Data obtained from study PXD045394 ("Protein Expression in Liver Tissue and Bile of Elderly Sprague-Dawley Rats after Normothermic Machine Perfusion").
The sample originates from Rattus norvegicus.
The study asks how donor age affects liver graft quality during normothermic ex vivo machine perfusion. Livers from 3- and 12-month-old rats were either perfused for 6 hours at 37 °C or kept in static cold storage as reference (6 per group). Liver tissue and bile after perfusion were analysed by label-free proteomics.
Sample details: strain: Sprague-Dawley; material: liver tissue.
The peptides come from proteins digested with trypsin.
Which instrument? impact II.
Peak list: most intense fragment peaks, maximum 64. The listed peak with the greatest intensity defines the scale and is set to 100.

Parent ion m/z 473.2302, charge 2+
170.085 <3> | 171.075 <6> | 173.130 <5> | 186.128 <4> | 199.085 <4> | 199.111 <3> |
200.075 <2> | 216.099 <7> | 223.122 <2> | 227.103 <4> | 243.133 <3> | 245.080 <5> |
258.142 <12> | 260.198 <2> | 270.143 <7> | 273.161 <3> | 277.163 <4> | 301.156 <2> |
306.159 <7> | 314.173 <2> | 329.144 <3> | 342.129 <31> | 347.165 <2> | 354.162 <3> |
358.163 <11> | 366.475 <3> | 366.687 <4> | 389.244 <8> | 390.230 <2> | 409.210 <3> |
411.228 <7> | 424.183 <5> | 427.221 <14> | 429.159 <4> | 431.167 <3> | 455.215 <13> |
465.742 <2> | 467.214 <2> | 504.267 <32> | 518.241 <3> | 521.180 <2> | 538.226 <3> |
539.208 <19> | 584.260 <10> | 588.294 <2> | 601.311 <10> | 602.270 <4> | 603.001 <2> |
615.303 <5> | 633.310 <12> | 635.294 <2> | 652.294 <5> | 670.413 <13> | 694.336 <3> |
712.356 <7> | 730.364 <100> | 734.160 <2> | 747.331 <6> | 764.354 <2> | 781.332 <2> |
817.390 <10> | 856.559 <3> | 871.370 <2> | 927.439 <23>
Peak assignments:
- b2, 216.10
- int(PE), 227.10
- int(LE), 243.13
- y2-H2O, 258.14
- int(PED), 342.13
- int(EDL), 358.16
- y3, 389.24
- b4-H2O, 424.18
- int(SPED), 429.16
- int(PEDL), 455.22
- y4, 504.27
- b5-H2O, 539.21
- int(PEDLE), 584.26
- y5-H2O, 615.30
- y5, 633.31
- b6-H2O, 652.29
- y6-H2O, 712.36
- y6, 730.36
- b7-H2O, 781.33
- y7, 817.39
Call: QSPEDLEK
Confidence: near certain
Modifications: none | Elemental formula: C39H64N10O17 | Theoretical neutral mass: 944.4451 Da | Mass error: +0.8 ppm | Share of listed intensity explained: 61% | Cleavages seen: 5 of 7 | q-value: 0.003 | Precursor neutral mass: 944.446 Da | Cleavage: one end was not made by the enzyme